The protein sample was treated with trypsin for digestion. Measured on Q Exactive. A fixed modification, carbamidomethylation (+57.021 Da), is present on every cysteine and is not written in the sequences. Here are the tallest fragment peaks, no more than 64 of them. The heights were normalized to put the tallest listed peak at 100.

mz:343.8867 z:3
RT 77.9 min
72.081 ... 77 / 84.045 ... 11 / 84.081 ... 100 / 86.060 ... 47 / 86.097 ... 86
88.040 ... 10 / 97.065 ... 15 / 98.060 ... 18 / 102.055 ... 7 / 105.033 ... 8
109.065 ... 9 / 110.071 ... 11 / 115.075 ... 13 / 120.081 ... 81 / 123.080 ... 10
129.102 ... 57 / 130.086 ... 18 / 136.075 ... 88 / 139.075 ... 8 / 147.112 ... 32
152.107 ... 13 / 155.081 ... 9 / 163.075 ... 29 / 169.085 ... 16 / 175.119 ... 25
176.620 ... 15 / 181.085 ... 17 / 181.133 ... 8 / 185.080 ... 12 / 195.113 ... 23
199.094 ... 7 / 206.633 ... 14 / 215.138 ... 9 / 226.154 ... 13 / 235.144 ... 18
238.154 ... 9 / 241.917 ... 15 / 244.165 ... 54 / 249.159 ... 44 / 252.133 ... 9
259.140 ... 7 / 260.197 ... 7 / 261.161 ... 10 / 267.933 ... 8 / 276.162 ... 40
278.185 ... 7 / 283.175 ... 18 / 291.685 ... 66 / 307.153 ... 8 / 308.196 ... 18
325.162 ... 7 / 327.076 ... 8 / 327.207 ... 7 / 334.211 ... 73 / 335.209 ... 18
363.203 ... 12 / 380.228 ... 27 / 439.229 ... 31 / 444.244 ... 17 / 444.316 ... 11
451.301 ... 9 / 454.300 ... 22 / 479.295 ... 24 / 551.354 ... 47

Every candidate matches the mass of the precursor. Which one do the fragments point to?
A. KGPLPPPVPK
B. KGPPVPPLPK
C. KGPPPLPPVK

Answer: B
Count the b and y ions that match: 3 for A, 7 for B and 3 for C.

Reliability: 0.99
Peak labels: 147.112 (y1 +K), 244.165 (y2 +P), 454.300 (y4 +PL), 551.354 (y5 +P), 283.175 (b3 +KGP), 380.228 (b4 +P), 479.295 (b5 +V), 129.102 (y1-H2O), 130.086 (y1-NH3), 226.154 (y2-H2O), 363.203 (b4-NH3), 451.301 (a5), 252.133 (GPP internal), 308.196 (PPL internal), 72.081 (immonium V), 84.081 (immonium K-NH3), 86.097 (immonium L/I)